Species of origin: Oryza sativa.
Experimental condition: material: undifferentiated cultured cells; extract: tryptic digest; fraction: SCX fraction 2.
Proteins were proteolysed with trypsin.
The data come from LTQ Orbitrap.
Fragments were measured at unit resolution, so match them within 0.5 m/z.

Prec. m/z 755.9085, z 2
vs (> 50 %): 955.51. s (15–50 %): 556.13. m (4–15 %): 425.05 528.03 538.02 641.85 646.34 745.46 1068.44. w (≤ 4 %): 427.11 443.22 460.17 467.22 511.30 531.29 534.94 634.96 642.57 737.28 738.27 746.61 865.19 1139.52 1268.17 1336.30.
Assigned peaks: 425.05 b4-H2O; 460.17 y4; 528.03 a5; 531.29 y5; 538.02 b5-H2O; 556.13 b5; 646.34 y6; 745.46 y7; 865.19 b8; 955.51 y9; 1068.44 y10
Possible peptides:
  ELEALPIVDAGEVR: 0.99
PTMs: none
Precursor error: -0.9 ppm
Share of listed intensity explained: 85%
Backbone bonds with an ion: 6 of 13